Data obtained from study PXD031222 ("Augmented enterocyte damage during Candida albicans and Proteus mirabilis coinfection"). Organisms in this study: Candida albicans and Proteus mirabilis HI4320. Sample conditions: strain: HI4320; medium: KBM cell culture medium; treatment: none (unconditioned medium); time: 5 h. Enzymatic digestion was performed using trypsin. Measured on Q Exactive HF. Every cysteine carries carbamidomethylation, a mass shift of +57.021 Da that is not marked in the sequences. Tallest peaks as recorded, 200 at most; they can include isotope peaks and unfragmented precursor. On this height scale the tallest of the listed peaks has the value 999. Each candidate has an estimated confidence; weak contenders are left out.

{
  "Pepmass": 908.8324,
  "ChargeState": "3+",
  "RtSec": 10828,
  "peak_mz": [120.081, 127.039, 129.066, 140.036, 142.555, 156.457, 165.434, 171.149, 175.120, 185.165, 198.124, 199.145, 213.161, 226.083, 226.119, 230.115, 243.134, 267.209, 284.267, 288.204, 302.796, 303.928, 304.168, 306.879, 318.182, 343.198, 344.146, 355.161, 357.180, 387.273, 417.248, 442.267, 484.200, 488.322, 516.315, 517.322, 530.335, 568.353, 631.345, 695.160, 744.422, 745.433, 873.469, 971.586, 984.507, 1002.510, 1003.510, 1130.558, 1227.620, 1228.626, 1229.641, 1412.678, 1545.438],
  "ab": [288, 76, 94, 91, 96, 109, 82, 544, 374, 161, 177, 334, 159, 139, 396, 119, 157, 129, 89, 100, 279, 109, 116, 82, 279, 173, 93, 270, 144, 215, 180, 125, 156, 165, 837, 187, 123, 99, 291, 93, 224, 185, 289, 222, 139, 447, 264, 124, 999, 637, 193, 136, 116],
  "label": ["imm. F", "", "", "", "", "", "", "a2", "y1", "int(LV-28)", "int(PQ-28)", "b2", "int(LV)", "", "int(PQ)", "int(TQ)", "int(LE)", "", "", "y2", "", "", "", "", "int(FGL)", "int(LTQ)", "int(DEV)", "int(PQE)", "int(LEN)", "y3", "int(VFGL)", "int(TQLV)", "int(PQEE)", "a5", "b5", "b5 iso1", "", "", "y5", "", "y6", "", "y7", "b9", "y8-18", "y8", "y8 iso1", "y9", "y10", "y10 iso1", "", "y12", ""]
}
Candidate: VVFGLLTQLVLENAPQEEIDEVIR, 0.99
Theoretical neutral mass: 2723.4745 Da | Precursor error: +0.3 ppm | Explained intensity: 80% | Backbone bonds with an ion: 13 of 23 | Protein: Glycerol dehydrogenase (PMI2766, B4EYT0) | Taxon: Proteus mirabilis